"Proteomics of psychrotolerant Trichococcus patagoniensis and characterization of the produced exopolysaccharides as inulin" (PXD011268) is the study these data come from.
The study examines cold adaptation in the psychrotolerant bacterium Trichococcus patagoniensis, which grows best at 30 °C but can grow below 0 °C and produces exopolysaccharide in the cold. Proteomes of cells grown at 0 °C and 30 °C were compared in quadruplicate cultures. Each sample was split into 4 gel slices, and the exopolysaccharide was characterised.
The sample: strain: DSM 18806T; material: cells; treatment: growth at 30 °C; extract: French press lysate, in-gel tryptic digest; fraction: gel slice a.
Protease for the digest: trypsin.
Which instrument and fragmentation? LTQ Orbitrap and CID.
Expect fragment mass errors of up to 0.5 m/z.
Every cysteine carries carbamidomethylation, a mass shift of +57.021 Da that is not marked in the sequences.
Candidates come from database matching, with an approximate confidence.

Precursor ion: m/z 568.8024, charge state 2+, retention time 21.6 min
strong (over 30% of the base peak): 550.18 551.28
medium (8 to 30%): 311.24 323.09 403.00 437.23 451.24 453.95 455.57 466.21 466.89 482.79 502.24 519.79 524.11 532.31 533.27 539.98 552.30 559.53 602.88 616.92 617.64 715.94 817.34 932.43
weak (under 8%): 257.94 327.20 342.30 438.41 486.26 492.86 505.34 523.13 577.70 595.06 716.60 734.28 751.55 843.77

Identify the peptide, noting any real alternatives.
FGDTVTIGAQK
Probability: 99%
Close rivals: none

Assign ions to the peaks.
- y2-NH3, 257.94
- y4 or b4-H2O, 403.00
- y9 2+, 466.89
- parent-H2O 2+, 559.53
- y6, 616.92
- b7, 734.28
- y8, 817.34
- y9, 932.43

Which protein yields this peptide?
ATP-dependent Clp protease ATP-binding subunit ClpC (C8U37_12244, A0A2T5IC84), residues 795 to 805.

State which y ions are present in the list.
y6, y8 and y9.